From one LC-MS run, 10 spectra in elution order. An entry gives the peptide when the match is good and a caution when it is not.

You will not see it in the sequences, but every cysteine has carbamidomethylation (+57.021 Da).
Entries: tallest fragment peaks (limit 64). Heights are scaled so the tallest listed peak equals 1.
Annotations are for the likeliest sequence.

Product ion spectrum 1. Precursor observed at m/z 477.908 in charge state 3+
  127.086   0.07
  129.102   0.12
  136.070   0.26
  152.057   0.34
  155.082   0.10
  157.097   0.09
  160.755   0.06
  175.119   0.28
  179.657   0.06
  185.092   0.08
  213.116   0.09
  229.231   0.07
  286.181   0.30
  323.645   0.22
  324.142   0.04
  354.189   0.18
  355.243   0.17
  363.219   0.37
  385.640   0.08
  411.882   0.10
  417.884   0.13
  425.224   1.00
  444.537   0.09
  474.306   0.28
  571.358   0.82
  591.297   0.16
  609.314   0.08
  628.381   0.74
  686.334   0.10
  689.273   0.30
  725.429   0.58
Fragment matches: internal PG-CO (127.09) | internal PG (155.08) | internal PS-CO (157.10) | y1 (175.12) | internal PS (185.09) | b4-H3PO4++ (213.12) | y5++ (286.18) | b3-H3PO4 (354.19) | y7++ (363.22) | b4-H3PO4 (425.22) | y4 (474.31) | y5 (571.36) | b6-H3PO4 (609.31) | y6 (628.38) | b6-H2O (689.27) | y7 (725.43)
Candidate sequences: {"RNT(+79.97)APSPGPSVIR": "98%"}
From protein: Pleckstrin homology domain-containing family G member 2 (PLEKHG2, Q9H7P9)
Precursor neutral mass: 1430.702 Da

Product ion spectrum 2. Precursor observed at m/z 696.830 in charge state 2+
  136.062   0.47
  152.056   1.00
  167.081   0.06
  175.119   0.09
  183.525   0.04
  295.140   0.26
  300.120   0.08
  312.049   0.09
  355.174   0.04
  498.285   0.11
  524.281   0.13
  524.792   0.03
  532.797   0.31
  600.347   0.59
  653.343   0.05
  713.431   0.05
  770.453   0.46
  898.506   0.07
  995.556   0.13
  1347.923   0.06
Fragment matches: y1 (175.12) | b3-H3PO4 (300.12) | y9++ (498.29) | y10-H3PO4++ (532.80) | y5 (600.35) | y6 (713.43) | y7 (770.45) | y8 (898.51) | y9 (995.56)
Candidate sequences: {"TES(+79.97)PQGLPTVQR": "98%"}
From protein: Zinc finger protein 40 (HIVEP1, P15822)
Precursor neutral mass: 1391.645 Da

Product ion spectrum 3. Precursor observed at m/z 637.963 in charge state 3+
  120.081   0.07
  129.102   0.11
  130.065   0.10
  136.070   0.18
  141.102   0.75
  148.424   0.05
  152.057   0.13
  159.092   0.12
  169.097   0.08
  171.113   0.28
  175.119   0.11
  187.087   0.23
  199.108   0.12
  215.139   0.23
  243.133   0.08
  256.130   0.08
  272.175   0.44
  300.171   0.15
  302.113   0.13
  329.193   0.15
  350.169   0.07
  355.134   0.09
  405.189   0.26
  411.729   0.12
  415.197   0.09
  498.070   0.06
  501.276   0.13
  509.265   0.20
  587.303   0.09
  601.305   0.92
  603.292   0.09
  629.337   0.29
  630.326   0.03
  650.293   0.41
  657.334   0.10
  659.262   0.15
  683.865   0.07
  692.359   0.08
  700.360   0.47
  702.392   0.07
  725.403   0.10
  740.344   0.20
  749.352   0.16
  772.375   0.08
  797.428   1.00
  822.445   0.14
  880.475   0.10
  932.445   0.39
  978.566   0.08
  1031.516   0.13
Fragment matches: internal PA-CO (141.10) | imm. W (159.09) | internal PA (169.10) | internal PT-CO (171.11) | y1 (175.12) | internal PT (199.11) | internal TPG (256.13) | a2 (272.18) | b2 (300.17) | internal WD (302.11) | y3 (329.19) | b3 (415.20) | y5 (501.28) | y11-H3PO4++ (509.27) | y13-H3PO4++ (601.31) | y7 (629.34) | y13++ (650.29) | y15-H2O++ (740.34) | y15++ (749.35) | y9 (797.43)
Candidate sequences: {"IWDPTPSHT(+79.97)PAGAATPGR": "98%"}
From protein: Splicing factor 3B subunit 1 (SF3B1, O75533)
Precursor neutral mass: 1910.867 Da

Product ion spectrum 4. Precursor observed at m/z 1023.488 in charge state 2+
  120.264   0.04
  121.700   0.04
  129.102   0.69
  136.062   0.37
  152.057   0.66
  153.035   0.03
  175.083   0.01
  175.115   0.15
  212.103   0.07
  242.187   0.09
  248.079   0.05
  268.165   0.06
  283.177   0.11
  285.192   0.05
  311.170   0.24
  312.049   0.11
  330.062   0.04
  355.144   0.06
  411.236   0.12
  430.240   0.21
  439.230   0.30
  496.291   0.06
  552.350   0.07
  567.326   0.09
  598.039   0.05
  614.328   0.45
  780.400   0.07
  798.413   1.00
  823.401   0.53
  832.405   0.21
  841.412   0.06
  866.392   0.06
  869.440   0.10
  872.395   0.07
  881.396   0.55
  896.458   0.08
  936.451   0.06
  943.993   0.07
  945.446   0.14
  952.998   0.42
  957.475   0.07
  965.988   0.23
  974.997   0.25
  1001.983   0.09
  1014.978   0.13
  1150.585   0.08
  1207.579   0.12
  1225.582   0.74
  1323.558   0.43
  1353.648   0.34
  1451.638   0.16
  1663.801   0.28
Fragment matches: b2 (242.19) | y7 (823.40) | b7 (936.45) | p-NH3++ (1014.98)
Candidate sequences: {"KIRLDT(+79.97)ETEGVPS(+79.97)TAIR": "25%", "KIRLDT(+79.97)ETEGVPST(+79.97)AIR": "15%", "KIRLDTET(+79.97)EGVPS(+79.97)TAIR": "10%", "KIRLDT(+79.97)ET(+79.97)EGVPSTAIR": "5%"}
Precursor neutral mass: 2044.961 Da

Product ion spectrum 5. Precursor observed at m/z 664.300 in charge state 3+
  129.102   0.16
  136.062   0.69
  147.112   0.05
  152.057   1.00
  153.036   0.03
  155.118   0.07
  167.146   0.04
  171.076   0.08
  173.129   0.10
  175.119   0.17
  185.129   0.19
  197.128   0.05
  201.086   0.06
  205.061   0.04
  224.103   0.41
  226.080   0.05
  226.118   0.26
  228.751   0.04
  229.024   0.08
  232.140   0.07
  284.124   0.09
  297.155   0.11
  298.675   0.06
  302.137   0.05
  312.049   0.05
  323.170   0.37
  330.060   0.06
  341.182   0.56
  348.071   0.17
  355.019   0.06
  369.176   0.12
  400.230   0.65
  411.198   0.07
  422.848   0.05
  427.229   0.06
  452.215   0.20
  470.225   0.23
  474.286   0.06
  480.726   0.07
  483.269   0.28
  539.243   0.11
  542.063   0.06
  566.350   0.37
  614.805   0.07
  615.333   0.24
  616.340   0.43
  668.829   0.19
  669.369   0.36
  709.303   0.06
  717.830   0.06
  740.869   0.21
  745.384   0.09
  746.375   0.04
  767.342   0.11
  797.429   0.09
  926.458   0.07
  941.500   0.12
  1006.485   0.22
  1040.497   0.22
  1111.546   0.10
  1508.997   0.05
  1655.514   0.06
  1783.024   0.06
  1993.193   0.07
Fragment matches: y1 (175.12) | internal PQA (297.16) | a4 (341.18) | b4 (369.18) | y3 (400.23) | internal PQAN (411.20) | b5-H2O (452.22) | b5 (470.23) | y4-H3PO4 (483.27) | b6-H2O (539.24) | y12-H3PO4++ (668.83) | y6-H3PO4 (669.37) | y12-NH3++ (709.30) | y6 (767.34) | y7-H3PO4 (797.43) | y10-H3PO4 (1111.55)
Candidate sequences: {"(-17.03)-QGSITSPQANEQSVT(+79.97)PQR": "95%"}
From protein: Serine/arginine repetitive matrix protein 2 (SRRM2, Q9UQ35)
Precursor neutral mass: 1989.878 Da

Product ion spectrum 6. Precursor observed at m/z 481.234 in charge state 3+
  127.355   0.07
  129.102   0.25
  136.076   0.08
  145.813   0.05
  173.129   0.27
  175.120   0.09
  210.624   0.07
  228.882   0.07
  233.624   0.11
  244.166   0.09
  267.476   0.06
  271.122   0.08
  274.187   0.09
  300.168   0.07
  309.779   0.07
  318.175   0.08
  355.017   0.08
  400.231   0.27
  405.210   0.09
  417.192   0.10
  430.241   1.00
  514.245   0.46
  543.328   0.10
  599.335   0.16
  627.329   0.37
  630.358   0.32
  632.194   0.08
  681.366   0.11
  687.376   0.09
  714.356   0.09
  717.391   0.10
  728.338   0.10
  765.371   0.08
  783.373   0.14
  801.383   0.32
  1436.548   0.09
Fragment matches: y1 (175.12) | b2-NH3 (271.12) | y2 (274.19) | b3 (417.19) | y4-H3PO4 (430.24) | b4 (514.25) | y5-H3PO4 (543.33) | a5 (599.34) | b5 (627.33) | y6-H3PO4 (630.36) | b6 (714.36) | y7-H3PO4 (717.39) | y6 (728.34) | b7-H2O (783.37) | b7 (801.38)
Candidate sequences: {"MREPLSSISS(+79.97)VR": "80%", "MREPLSSIS(+79.97)SVR": "20%"}
From protein: Sphingosine 1-phosphate receptor 4 (S1PR4, O95977)
Precursor neutral mass: 1440.680 Da

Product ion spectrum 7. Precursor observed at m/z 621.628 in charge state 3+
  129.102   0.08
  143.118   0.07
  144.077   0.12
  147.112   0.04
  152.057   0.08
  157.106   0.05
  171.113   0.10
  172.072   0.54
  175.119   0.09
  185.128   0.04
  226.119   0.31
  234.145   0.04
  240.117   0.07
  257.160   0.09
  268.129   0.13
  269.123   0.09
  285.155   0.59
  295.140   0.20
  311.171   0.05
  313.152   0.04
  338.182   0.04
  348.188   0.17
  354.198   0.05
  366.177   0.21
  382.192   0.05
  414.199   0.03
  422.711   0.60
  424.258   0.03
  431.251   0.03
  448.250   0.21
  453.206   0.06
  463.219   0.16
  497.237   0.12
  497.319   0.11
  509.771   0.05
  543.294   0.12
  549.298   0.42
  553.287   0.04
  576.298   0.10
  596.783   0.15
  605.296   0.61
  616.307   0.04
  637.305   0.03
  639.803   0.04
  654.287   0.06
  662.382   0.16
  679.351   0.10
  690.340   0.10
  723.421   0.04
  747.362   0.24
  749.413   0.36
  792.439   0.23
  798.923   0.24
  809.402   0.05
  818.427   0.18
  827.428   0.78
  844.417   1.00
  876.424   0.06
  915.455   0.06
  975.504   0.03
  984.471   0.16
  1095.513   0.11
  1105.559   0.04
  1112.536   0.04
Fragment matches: y1-H2O (129.10) | internal GI-CO (143.12) | a2 (144.08) | y1 (147.11) | internal GI (171.11) | b2 (172.07) | internal LA (185.13) | internal PQ (226.12) | y2 (234.15) | a3 (257.16) | b3-NH3 (268.13) | internal PGN (269.12) | b3 (285.16) | internal SPQ-H2O (295.14) | internal SPQ (313.15) | y3 (348.19) | y8-NH3++ (414.20) | y8++ (422.71) | y4 (463.22) | internal PGNLD (497.24) | y5 (576.30) | y12-H3PO4++ (605.30) | y12++ (654.29) | y6 (690.34) | y7 (747.36) | y8 (844.42) | y9 (915.46) | y10-H3PO4 (984.47) | y11-H3PO4 (1112.54)
Candidate sequences: {"NGILASPQS(+79.97)APGNLDNSK": "98%"}
Precursor neutral mass: 1861.862 Da

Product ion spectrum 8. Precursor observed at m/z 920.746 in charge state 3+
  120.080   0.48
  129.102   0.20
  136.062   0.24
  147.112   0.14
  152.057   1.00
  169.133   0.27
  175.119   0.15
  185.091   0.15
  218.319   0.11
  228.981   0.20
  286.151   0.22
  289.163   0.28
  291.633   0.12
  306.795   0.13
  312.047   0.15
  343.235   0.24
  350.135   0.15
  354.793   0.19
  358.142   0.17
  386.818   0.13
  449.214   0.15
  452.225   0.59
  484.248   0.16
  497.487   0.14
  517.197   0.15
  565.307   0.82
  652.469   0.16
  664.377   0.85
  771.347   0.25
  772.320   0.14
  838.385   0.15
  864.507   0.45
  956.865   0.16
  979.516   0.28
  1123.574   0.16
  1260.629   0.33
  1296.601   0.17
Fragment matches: y1 (175.12) | b2 (286.15) | y2 (289.16) | y3 (452.23) | b4 (484.25) | y4 (565.31) | y5 (664.38) | y7 (864.51) | y8 (979.52)
Candidate sequences: {"ERPTPSLNNNCTTS(+79.97)EDSLVLYNR": "25%", "ERPTPS(+79.97)LNNNCTTSEDSLVLYNR": "25%", "ERPTPSLNNNCTT(+79.97)SEDSLVLYNR": "15%", "ERPTPSLNNNCT(+79.97)TSEDSLVLYNR": "15%"}
Precursor neutral mass: 2759.216 Da

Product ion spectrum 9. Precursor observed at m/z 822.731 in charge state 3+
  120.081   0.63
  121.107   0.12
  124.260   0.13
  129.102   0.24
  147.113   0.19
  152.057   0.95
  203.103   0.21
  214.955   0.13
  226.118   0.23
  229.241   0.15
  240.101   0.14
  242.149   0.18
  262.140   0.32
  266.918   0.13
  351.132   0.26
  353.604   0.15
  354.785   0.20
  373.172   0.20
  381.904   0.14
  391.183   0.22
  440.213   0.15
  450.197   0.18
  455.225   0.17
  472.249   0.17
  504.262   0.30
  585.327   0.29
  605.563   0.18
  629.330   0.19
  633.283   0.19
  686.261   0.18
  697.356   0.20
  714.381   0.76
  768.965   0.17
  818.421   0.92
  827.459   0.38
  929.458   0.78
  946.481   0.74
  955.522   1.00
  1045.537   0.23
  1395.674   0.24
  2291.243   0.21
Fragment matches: y1-H2O (129.10) | y1 (147.11) | b2-NH3 (226.12) | internal QI (242.15) | y2 (262.14) | y3-H2O (373.17) | y3 (391.18) | internal PDVQ (440.21) | b4-NH3 (455.23) | b4 (472.25) | y4 (504.26) | b5 (585.33) | y11++ (629.33) | b6-NH3 (697.36) | b6 (714.38) | y7 (818.42) | b7 (827.46) | y8-NH3 (929.46) | y8 (946.48) | b8 (955.52) | y9 (1045.54)
Candidate sequences: {"KNTQIELQSS(+79.97)PDVQNSLLEDK": "85%", "KNTQIELQS(+79.97)SPDVQNSLLEDK": "15%"}
From protein: Protein TASOR (TASOR, Q9UK61)
Precursor neutral mass: 2465.171 Da

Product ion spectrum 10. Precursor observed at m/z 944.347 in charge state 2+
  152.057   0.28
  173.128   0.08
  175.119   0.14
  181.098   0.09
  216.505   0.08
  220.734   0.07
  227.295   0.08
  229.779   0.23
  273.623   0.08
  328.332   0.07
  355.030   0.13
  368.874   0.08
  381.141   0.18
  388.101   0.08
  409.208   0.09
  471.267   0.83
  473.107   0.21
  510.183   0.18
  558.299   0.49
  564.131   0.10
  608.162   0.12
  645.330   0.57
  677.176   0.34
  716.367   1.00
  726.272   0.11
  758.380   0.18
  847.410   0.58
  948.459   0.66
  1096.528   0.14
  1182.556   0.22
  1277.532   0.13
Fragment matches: y1 (175.12) | y4 (471.27) | y5 (558.30) | b5-H3PO4 (608.16) | y6 (645.33) | y7 (716.37) | y8 (847.41) | y9 (948.46) | y11 (1182.56)
Candidate sequences: {"(+42.01)-AES(+79.97)S(+79.97)ESFTMASSPAQR": "98%"}
From protein: DNA replication licensing factor MCM2 (MCM2, P49736)
Precursor neutral mass: 1886.679 Da

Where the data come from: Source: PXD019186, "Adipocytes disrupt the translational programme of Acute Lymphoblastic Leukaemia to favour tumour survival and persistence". Sample from Homo sapiens. Conditions of this sample: strain: Nalm-6; material: leukaemia cells isolated from co-culture; health: acute lymphoblastic leukaemia; medium: RPMI 1640 with 10% FBS; extract: phosphopeptides (TiO2 enrichment). Enzymatic digestion was performed using trypsin. Instrument for these spectra: Q Exactive.